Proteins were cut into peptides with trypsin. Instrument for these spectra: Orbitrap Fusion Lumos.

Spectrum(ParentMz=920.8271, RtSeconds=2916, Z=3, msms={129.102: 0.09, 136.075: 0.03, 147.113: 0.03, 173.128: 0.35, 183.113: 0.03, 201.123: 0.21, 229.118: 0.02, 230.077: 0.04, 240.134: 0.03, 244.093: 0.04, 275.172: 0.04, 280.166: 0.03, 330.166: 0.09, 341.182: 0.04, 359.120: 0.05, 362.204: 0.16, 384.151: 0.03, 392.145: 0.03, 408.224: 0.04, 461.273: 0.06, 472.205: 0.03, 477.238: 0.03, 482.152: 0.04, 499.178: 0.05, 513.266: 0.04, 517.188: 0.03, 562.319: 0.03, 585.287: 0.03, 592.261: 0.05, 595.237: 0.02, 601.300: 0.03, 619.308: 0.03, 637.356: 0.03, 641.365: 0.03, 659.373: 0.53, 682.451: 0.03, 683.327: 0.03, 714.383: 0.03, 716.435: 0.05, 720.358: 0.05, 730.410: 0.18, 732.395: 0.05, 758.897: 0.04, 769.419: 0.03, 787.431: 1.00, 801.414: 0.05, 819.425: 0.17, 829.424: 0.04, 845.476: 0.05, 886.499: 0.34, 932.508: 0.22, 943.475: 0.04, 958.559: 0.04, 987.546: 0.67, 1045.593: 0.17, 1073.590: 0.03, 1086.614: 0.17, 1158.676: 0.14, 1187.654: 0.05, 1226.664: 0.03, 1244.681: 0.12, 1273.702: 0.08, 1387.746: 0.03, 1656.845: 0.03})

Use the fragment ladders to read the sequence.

The precursor at m/z 920.8271 with charge 3+ has a neutral mass of 2759.459 Da.

Reading from the C-terminal end, the y series starts at water plus a proton (19.018):
y1 147.113: +128.095 = K
y? 275.172: +128.059 = a gap (could be Q, or A + G, in either order)
y? 362.204: +87.032 = S
y? 461.273: +99.069 = V
y? 562.319: +101.046 = T
y? 659.373: +97.054 = P
y? 730.410: +71.037 = A
y? 787.431: +57.021 = G
y? 886.499: +99.068 = V
y? 987.546: +101.047 = T
y? 1086.614: +99.068 = V
y? 1187.654: +101.040 = T
y? 1244.681: +57.027 = G
Difference between MH+ and the last y ion: 1515.79 = an open gap

We read the b series from the N-terminus, starting from a proton (1.007):
b2 201.123: +200.116 = a gap (could be L/I + S, or T + V, in either order)
b3 330.166: +129.043 = E
b4 477.238: +147.072 = F
b5 592.261: +115.023 = D
b6 720.358: +128.097 = K
b7 819.425: +99.067 = V
b8 932.508: +113.083 = L/I
b9 1045.593: +113.085 = L/I
b10 1158.676: +113.083 = L/I
b11 1273.702: +115.026 = D
b12 1387.746: +114.044 = N

Across the two ladders, b 1387.746 to the complement of y 1244.681: 129.05 = E

Partial sequence: <200.116>EFDKVLLLDNEGTVTVGAPTVS<128.059>K. Each L may be isoleucine.

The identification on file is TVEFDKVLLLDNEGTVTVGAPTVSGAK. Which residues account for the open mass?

200.116 = TV (calculated 200.116)
128.059 = GA (calculated 128.059)
Peptide mass: 2759.459 Da (calculated).

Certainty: very high
Peak annotations: 129.102: y1-18 | 147.113: y1 | 173.128: a2 | 183.113: b2-18 | 201.123: b2 | 229.118: int. VE | 230.077: int. DN | 244.093: int. NE | 275.172: y3 | 330.166: b3 | 359.120: int. DNE | 362.204: y4 | 392.145: int. EFD | 461.273: y5 | 472.205: int. LDNE | 477.238: b4 | 513.266: int. PTVSGA | 562.319: y6 | 592.261: b5 | 637.356: b11(2+) | 641.365: y7-18 | 659.373: y7 | 720.358: b6 | 730.410: y8 | 758.897: b13(2+) | 769.419: y9-18 | 787.431: y9 | 801.414: b7-18 | 819.425: b7 | 829.424: b15-17(2+) | 886.499: y10 | 932.508: b8 | 987.546: y11 | 1045.593: b9 | 1086.614: y12 | 1158.676: b10 | 1187.654: y13 | 1226.664: y14-18 | 1244.681: y14 | 1273.702: b11 | 1387.746: b12 | 1656.845: b15-18